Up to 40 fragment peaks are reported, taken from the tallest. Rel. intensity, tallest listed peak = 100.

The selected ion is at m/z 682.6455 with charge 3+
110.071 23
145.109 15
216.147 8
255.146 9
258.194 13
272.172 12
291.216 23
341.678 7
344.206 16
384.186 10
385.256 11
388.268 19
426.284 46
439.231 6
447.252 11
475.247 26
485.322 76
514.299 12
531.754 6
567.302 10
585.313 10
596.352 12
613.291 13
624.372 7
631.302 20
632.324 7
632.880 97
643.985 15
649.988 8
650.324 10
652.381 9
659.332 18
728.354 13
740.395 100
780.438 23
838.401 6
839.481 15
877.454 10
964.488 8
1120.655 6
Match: (+144.10)-AAGMSS(+79.97)PGAQSHPEELPR
ID confidence: moderate
Not ruled out: (+144.10)-AAGMS(+79.97)SPGAQSHPEELPR, very low
Source protein: Unconventional myosin-IXb (MYO9B, Q13459)
Organism: Homo sapiens
Observed mass: 2044.915 Da
Ion assignments for the first candidate:
110.071 23 H immonium
145.109 15 intact tag
216.147 8 b1
255.146 9 y2-NH3
258.194 13 none
272.172 12 y2
291.216 23 none
341.678 7 none
344.206 16 b3
384.186 10 none
385.256 11 y3
388.268 19 none
426.284 46 none
439.231 6 y7^2
447.252 11 a4
475.247 26 b4
485.322 76 none
514.299 12 y4
531.754 6 none
567.302 10 none
585.313 10 none
596.352 12 none
613.291 13 none
624.372 7 none
631.302 20 b6-H3PO4
632.324 7 none
632.880 97 none
643.985 15 none
649.988 8 parent-H3PO4^3
650.324 10 y12-H2O^2
652.381 9 none
659.332 18 y12^2
728.354 13 b7-H3PO4
740.395 100 y6
780.438 23 none
838.401 6 none
839.481 15 none
877.454 10 y7
964.488 8 y8
1120.655 6 none

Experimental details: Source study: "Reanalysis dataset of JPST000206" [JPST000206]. organism=Homo sapiens. IMAC phosphopeptide enrichment, iTRAQ labelling (metastatic 116/117, parent 114/115), SCX fractionation, reversed-phase LC-MS/MS on LTQ Orbitrap Velos with HCD or CID fragmentation. Conditions of this sample: strain: HCT116; material: cells; extract: IMAC phosphopeptide enrichment; itraq mix: metastatic clone (116, 117) and non-metastatic parent clone (114, 115). Cleavage enzyme: trypsin. Measured on LTQ Orbitrap Velos.